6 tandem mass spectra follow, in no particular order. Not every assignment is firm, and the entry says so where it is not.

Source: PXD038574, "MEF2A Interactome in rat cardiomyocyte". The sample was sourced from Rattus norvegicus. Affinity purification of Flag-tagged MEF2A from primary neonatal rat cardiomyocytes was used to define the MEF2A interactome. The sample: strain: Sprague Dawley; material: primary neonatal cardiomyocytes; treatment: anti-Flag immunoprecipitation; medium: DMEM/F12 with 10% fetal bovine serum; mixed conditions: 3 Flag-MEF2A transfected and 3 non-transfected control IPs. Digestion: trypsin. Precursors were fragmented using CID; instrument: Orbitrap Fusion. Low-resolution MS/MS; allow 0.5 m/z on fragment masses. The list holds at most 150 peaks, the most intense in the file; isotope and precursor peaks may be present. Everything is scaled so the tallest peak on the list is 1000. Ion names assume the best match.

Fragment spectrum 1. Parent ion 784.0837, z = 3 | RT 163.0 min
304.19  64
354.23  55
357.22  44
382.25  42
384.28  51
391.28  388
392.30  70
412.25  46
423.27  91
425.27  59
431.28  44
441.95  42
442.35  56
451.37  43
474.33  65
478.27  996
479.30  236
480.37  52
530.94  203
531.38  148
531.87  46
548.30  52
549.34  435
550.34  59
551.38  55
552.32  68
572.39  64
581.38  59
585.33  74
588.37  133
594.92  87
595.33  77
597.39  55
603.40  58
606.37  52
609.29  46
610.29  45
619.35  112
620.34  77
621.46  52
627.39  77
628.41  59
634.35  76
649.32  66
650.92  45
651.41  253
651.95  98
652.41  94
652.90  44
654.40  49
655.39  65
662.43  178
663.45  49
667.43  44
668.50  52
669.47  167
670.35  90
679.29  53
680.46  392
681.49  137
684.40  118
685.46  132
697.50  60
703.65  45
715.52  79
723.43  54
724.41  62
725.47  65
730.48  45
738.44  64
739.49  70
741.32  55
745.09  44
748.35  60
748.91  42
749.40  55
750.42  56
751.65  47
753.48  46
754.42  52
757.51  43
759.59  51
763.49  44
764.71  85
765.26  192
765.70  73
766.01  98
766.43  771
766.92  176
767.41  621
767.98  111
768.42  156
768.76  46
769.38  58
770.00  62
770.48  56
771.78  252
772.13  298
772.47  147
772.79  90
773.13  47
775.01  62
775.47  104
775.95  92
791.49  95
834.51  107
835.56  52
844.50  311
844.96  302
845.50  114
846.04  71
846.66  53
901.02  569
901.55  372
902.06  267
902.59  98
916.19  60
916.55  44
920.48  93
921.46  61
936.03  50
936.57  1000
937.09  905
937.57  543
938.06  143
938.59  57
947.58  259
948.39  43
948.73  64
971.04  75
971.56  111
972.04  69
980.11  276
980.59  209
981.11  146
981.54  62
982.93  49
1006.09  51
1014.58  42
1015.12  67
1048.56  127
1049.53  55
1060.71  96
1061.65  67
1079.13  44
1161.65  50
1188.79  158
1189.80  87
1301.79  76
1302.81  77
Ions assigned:
| m/z | ion |
|---|---|
| 304.19 | y2 |
| 391.28 | y3 |
| 478.27 | y4 |
| 479.30 | y4 isotope |
| 549.34 | y5 |
| 550.34 | y5 isotope |
| 581.38 | y10++ |
| 634.35 | b3 |
| 651.41 | b9++ |
| 662.43 | y6 |
| 663.45 | y6 isotope |
| 791.49 | y7 |
| 834.51 | b5 |
| 844.50 | b12++ |
| 901.02 | b13++ |
| 920.48 | y8 |
| 921.46 | y8 isotope |
| 936.57 | b14++ |
| 947.58 | b6 |
| 948.39 | b6 isotope |
| 1048.56 | y9 |
| 1049.53 | y9 isotope |
| 1060.71 | b7 |
| 1061.65 | b7 isotope |
| 1161.65 | y10 |
| 1188.79 | b8 |
| 1189.80 | b8 isotope |
| 1301.79 | b9 |
| 1302.81 | b9 isotope |
Rank 1: (itraq8)-SLEAEILQLQEELASSER picked at isotope +1 (90%)
Calculated mass: 2348.2378 Da; Species: Rattus norvegicus

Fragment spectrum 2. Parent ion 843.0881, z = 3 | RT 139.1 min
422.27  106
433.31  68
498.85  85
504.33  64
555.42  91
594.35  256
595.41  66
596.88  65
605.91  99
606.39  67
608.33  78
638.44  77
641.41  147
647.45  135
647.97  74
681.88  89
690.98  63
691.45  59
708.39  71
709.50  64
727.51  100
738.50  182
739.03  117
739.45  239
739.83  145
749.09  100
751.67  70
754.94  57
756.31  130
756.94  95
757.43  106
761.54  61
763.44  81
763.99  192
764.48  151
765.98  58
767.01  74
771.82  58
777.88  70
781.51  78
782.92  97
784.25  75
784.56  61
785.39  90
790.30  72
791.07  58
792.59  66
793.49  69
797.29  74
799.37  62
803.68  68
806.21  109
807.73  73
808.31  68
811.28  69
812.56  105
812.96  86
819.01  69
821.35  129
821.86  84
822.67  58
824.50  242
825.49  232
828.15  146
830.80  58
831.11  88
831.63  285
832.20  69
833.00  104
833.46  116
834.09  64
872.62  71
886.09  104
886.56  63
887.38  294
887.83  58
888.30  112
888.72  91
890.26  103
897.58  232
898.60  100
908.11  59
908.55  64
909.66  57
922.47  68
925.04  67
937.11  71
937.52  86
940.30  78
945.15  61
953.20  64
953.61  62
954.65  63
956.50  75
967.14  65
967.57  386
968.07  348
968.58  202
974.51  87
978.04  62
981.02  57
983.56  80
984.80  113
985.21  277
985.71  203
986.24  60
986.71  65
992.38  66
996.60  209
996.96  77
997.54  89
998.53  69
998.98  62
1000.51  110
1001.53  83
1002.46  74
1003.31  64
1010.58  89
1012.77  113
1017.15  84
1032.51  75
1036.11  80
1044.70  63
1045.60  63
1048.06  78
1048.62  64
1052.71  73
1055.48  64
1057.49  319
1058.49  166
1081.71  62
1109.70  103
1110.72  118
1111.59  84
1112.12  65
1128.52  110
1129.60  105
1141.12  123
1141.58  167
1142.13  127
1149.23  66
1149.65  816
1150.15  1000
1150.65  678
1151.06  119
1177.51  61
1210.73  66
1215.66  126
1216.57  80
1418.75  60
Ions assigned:
| m/z | ion |
|---|---|
| 433.31 | b1 |
| 504.33 | y4 |
| 608.33 | y11++ |
| 641.41 | y5 |
| 756.31 | y6 |
| 763.99 | b12++ |
| 765.98 | y14++ |
| 886.09 | b14++ |
| 887.38 | y7 |
| 897.58 | b5 |
| 898.60 | b5 isotope |
| 996.60 | b6 |
| 1000.51 | y8 |
| 1001.53 | y8 isotope |
| 1057.49 | y9 |
| 1058.49 | y9 isotope |
| 1109.70 | b7 |
| 1128.52 | y10 |
| 1141.12 | b18++ |
| 1210.73 | b8 |
| 1215.66 | y11 |
| 1216.57 | y11 isotope |
Rank 1: (itraq8)-QFGFIVLTTSAGIMDHEEAR picked at isotope +1 (65%)

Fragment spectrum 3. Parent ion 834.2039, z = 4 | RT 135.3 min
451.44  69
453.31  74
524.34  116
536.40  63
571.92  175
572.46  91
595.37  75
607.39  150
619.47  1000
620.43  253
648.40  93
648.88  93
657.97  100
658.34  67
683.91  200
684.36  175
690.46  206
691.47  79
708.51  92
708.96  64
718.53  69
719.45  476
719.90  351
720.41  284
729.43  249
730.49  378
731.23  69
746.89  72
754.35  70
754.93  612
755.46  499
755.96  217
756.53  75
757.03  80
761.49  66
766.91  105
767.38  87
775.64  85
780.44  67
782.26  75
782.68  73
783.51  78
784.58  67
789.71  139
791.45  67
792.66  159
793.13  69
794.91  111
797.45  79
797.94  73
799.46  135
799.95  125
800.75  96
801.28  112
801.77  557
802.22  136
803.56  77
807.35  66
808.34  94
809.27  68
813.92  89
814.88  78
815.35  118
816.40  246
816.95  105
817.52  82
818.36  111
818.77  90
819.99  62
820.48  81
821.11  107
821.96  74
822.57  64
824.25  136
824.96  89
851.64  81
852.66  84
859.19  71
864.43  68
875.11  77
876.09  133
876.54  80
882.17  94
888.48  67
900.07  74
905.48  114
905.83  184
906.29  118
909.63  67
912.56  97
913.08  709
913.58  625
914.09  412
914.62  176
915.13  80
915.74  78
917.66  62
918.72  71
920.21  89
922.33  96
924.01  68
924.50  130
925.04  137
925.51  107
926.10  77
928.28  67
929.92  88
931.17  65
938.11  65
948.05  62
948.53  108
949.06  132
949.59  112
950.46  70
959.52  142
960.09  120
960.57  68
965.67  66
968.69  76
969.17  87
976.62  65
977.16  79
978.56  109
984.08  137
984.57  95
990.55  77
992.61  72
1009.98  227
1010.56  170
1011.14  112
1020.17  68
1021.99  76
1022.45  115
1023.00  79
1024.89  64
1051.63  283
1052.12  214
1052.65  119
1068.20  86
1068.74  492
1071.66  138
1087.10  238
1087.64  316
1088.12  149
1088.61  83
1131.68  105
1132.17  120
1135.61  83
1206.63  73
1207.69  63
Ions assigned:
| m/z | ion |
|---|---|
| 451.44 | y1 |
| 619.47 | y3 |
| 620.43 | y3 isotope |
| 690.46 | y4 |
| 691.47 | y4 isotope |
| 761.49 | y5 |
| 822.57 | b5 |
| 913.08 | y18++ |
| 948.53 | y19++ |
| 959.52 | b18++ |
| 984.08 | y20++ |
| 1071.66 | y9 |
| 1131.68 | b22++ |
Rank 1: (itraq8)-AFLADPSAFAAAAPVAAATTAAPAAAAAPAK(itraq8) picked at isotope +1 (90%)
Calculated mass: 3331.8390 Da; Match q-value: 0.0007

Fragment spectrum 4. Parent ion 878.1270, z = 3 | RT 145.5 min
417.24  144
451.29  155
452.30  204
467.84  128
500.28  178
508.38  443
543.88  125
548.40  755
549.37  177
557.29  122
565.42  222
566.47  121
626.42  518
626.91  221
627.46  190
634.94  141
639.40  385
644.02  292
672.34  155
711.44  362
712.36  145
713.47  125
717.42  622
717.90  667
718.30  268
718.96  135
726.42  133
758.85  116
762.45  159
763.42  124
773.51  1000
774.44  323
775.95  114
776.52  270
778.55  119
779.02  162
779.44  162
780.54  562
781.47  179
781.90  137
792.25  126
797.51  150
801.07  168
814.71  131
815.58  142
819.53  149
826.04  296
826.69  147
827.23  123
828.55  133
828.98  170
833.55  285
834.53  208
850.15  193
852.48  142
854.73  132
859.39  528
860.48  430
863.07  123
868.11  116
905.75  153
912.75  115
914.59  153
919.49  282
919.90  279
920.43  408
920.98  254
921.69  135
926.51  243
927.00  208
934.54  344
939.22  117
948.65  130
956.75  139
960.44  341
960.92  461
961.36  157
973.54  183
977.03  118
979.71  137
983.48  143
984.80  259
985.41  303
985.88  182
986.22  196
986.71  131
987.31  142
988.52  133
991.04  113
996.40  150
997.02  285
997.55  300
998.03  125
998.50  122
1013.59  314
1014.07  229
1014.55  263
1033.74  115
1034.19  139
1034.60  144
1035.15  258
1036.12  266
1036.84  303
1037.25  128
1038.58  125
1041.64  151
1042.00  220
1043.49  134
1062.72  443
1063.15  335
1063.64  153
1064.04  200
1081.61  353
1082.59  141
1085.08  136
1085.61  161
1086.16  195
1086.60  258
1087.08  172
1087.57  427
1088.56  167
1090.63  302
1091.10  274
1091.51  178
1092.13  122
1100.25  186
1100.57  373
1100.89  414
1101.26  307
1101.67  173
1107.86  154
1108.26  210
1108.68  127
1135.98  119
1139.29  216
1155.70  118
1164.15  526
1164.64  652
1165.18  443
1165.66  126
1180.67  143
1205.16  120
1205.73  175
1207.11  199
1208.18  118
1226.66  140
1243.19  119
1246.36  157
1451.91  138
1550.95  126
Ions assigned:
| m/z | ion |
|---|---|
| 451.29 | y1 |
| 452.30 | b1 |
| 508.38 | y2 |
| 565.42 | b2 |
| 639.40 | y3 |
| 717.42 | b10-H2O++ |
| 726.42 | b10++ |
| 762.45 | b4-H2O |
| 775.95 | b11++ |
| 776.52 | y4 |
| 780.54 | b4 |
| 781.47 | b4 isotope |
| 833.55 | y5 |
| 926.51 | y14++ |
| 934.54 | y6 |
| 997.02 | b15++ |
| 1034.19 | y16++ |
| 1062.72 | b16++ |
| 1081.61 | y7 |
| 1082.59 | y7 isotope |
| 1090.63 | y17++ |
| 1180.67 | y8 |
| 1451.91 | b10 |
| 1550.95 | b11 |
Rank 1: (itraq8)-FLSQPFQVAEVFTGHMGK(itraq8) picked at isotope +1 (40%) or (itraq8)-FLSQPFQ(deam)VAEVFTGHMGK(itraq8) (35%) or (itraq8)-FLSQ(deam)PFQVAEVFTGHMGK(itraq8) (10%)

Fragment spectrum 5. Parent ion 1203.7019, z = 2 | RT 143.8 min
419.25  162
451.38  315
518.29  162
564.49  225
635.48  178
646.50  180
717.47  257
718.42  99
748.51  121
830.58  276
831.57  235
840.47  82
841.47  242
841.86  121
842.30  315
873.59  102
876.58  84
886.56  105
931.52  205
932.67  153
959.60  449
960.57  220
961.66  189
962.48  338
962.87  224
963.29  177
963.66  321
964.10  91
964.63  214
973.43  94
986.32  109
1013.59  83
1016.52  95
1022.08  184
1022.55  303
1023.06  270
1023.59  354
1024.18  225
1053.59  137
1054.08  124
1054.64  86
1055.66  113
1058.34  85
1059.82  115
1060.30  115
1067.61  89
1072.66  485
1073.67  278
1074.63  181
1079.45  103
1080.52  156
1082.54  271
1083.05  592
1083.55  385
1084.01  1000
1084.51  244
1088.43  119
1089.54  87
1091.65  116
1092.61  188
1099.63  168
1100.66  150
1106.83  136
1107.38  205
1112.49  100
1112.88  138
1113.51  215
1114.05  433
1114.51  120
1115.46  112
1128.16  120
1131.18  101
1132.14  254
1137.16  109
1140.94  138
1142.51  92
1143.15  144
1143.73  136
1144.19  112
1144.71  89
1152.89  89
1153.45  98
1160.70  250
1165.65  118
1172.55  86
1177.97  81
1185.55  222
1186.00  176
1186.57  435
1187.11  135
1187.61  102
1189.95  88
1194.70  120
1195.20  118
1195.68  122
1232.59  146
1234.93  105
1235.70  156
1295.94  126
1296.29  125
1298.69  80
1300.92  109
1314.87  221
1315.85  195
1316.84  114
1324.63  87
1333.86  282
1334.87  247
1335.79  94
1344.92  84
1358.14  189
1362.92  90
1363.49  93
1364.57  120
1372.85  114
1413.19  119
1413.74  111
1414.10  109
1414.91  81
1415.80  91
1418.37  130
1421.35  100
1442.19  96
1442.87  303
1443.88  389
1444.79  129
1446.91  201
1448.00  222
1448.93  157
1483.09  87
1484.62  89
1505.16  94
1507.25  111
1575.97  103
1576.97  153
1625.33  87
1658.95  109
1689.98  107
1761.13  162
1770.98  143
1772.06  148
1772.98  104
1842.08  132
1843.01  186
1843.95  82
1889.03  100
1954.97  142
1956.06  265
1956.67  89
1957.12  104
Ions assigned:
| m/z | ion |
|---|---|
| 419.25 | b1 |
| 451.38 | y1 |
| 518.29 | b2 |
| 564.49 | y2 |
| 635.48 | y3 |
| 646.50 | b3 |
| 717.47 | b4 |
| 718.42 | b4 isotope |
| 748.51 | y4 |
| 830.58 | b5 |
| 876.58 | y5 |
| 959.60 | b6 |
| 960.57 | b6 isotope |
| 1055.66 | b7-NH3 |
| 1072.66 | b7 |
| 1091.65 | y7 |
| 1314.87 | b9 |
| 1333.86 | y9 |
| 1334.87 | y9 isotope |
| 1442.87 | b10 |
| 1446.91 | y10 |
| 1448.00 | y10 isotope |
| 1575.97 | y11 |
| 1770.98 | b13 |
| 1772.06 | b13 isotope |
| 1842.08 | b14 |
| 1843.01 | b14 isotope |
Rank 1: (itraq8)-NVQALEIELQSQLALK(itraq8) picked at isotope +1 (40%) or (itraq8)-NVQALEIELQ(deam)SQLALK(itraq8) (30%) or (itraq8)-NVQALEIELQSQ(deam)LALK(itraq8) (15%)
Species: Homo sapiens

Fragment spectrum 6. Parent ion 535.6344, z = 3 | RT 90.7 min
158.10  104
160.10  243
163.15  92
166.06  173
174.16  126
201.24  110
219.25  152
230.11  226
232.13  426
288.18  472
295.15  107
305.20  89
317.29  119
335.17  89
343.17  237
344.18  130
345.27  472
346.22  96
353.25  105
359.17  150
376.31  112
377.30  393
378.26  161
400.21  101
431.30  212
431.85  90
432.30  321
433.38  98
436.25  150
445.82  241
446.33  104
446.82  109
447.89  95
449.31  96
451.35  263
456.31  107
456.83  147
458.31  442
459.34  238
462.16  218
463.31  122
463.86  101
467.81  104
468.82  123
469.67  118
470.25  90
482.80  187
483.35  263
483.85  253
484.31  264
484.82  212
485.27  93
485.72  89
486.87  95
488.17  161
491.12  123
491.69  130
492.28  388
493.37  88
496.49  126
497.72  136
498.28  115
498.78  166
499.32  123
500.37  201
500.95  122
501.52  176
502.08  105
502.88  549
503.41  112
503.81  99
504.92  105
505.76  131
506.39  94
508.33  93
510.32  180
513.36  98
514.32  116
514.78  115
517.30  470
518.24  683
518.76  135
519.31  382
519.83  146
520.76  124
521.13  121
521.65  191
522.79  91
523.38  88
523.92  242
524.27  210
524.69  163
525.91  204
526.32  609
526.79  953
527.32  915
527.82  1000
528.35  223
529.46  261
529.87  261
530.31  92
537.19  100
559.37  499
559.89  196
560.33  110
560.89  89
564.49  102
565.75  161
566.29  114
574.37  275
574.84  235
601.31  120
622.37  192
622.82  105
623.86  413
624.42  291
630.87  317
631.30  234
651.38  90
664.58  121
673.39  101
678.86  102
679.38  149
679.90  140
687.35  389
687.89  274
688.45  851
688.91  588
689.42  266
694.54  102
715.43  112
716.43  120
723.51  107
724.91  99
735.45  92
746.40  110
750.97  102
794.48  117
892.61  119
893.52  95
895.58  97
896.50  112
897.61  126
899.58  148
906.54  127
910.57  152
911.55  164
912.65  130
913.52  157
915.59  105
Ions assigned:
| m/z | ion |
|---|---|
| 230.11 | b2 |
| 232.13 | y2 |
| 345.27 | y3 |
| 359.17 | b3 |
| 458.31 | y4 |
| 488.17 | b4 |
| 502.88 | y6++ |
| 559.37 | y7++ |
| 601.31 | b5 |
| 623.86 | y8++ |
| 630.87 | b8++ |
| 687.35 | b9++ |
| 688.45 | y9++ |
Rank 1: NDEELNK(itraq8)LLGR (99%)
Calculated mass: 1603.8836 Da; Precursor error: -1.4 ppm; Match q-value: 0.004